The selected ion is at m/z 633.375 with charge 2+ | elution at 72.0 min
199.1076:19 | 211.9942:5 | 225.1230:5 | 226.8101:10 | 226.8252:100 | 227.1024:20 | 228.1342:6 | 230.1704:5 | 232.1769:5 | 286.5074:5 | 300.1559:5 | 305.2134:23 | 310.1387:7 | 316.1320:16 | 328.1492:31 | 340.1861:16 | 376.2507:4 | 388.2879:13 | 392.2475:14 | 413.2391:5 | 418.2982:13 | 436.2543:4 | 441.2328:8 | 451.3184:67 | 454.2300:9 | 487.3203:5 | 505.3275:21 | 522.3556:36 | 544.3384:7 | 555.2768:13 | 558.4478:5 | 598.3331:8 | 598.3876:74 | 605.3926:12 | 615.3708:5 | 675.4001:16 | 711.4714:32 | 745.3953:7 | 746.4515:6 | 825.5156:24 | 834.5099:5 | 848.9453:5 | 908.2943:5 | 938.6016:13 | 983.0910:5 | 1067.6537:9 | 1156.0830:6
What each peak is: [(451.3184, "y1 +K[TMTpro]"), (598.3876, "y2 +F"), (711.4714, "y3 +L"), (825.5156, "y4 +N"), (938.6016, "y5 +L"), (1067.6537, "y6 +E"), (199.1076, "b2 +TP"), (328.1492, "b3 +E"), (441.2328, "b4 +L"), (555.2768, "b5 +N"), (310.1387, "b3-H2O"), (300.1559, "a3"), (413.2391, "a4"), (227.1024, "internal-PE"), (228.1342, "internal-LN"), (340.1861, "internal-PEL"), (454.2300, "internal-PELN"), (305.2134, "tag ion")]
Sequences that fit:
#1 TPELNLFK[TMTpro] - 99%
Molecular formula: C53[13C]7H97N11[15N]2O16
Calculated monoisotopic mass: 1264.7352 Da
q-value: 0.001
Neutral mass: 1264.735 Da

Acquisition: Cleavage enzyme: trypsin. Which instrument? Orbitrap Fusion Lumos.